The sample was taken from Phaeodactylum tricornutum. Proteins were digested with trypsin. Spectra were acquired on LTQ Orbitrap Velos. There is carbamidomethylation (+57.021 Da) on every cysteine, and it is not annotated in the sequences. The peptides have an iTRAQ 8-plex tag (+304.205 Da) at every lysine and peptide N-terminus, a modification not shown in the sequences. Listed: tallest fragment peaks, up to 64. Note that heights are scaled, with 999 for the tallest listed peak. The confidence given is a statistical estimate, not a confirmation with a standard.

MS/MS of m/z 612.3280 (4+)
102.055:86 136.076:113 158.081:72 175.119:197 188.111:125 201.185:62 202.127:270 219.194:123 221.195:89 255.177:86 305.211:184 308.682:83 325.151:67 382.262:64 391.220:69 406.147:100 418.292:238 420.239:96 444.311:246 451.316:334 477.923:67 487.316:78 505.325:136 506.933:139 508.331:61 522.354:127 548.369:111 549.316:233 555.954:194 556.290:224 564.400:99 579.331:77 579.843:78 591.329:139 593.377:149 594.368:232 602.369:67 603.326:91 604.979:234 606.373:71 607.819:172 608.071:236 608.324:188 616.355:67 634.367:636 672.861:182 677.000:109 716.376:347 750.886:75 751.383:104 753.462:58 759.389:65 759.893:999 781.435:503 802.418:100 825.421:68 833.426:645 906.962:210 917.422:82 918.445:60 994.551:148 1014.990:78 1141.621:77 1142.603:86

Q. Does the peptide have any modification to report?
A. No modifications to list.

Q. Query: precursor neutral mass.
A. The expression (m/z − 1.00728) × 4 evaluates to 2445.283 Da.

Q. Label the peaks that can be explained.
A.
- y1+ +R, 175.119
- y3++ +KR, 382.262
- y3+++, 255.177
- y7++, 591.329
- y8++ +Y, 672.861
- y9++ +S, 716.376
- y9+++, 477.923
- y10++ +S, 759.893
- y10+++, 506.933
- y11++ +F, 833.426
- y11+++, 555.954
- y12++ +F, 906.962
- y12+++, 604.979
- y14++ +SE, 1014.990
- y14+++, 677.000
- b1+ +L, 418.292
- b2+ +S, 505.325
- b3+ +E, 634.367
- b4+ +F, 781.435
- y10-H2O++, 750.886
- y10-NH3++, 751.383
- b2-H2O+, 487.316
- b3-H2O+, 616.355
- a3+, 606.373
- p-H2O++++, 607.819
- p-NH3++++, 608.071
- Imm-E, 102.055
- Imm-Y, 136.076
- cleaved tag, 305.211
- y11+++ 13C, 556.290
- p-NH3++++ 13C, 608.324

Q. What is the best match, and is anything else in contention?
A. LSEFFSSYSESDKRR
How sure: 99%

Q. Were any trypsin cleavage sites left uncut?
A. Cleavage was missed after K13 and R14, for a total of 2.

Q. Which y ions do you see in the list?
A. y1, y3, y7, y8, y9, y10, y11, y12 and y14.